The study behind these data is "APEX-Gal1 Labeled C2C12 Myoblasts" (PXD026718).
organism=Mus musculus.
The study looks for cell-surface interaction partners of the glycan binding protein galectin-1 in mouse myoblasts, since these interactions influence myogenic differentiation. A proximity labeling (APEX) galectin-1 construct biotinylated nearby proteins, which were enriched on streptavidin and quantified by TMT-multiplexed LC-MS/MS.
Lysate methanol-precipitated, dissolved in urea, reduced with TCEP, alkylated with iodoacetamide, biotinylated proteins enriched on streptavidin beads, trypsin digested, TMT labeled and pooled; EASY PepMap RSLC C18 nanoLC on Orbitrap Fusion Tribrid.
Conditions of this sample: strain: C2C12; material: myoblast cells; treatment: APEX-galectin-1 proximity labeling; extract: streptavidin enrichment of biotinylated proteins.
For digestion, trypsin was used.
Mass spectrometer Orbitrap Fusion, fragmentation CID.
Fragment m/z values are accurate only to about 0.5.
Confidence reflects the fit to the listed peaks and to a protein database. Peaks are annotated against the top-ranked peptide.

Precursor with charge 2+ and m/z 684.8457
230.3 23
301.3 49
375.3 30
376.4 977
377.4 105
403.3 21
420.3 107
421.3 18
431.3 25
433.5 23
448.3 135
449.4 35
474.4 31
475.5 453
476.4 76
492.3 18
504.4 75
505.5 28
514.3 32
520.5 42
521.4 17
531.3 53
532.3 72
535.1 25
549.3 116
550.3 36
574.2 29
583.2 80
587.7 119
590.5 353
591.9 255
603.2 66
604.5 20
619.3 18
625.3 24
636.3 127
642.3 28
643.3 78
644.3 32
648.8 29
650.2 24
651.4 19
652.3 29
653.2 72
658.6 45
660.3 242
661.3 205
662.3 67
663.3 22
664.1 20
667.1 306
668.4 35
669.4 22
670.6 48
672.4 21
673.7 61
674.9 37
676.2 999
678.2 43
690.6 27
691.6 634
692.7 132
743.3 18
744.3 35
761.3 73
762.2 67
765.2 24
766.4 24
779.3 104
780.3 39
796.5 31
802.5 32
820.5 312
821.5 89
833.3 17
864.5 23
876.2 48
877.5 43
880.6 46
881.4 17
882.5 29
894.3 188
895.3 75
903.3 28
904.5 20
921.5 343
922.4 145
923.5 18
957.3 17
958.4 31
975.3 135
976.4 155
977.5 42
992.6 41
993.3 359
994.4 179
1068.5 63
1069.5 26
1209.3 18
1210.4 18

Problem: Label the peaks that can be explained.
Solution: 376.4: y1, 475.5: y2, 590.5: y3, 691.6: y4, 820.5: y5, 921.5: y6, 1068.5: y7, 591.9: y8^2, 301.3: b3, 448.3: b4, 549.3: b5, 678.2: b6, 779.3: b7, 894.3: b8, 993.3: b9, 802.5: y5-H2O, 431.3: b4-NH3, 531.3: b5-H2O, 532.3: b5-NH3, 660.3: b6-H2O, 761.3: b7-H2O, 975.3: b9-H2O, 976.4: b9-NH3, 420.3: a4, 676.2: p-H2O^2, 377.4: y1 13C, 449.4: b4 13C, 476.4: y2 13C, 550.3: b5 13C, 692.7: y4 13C, 780.3: b7 13C, 821.5: y5 13C, 895.3: b8 13C, 922.4: y6 13C, 977.5: b9-NH3 13C, 994.4: b9 13C, 1069.5: y7 13C

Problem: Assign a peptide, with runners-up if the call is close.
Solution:
1. GENFTETDVK[+229.1629], almost certain, 99%

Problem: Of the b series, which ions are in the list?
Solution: b3, b4, b5, b6, b7, b8 and b9.

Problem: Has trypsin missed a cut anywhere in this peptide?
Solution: Count: 0.

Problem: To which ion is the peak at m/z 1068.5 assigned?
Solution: Peak at m/z 1068.5, assigned y7: the last 7 residues (FTETDVK), charge 1+.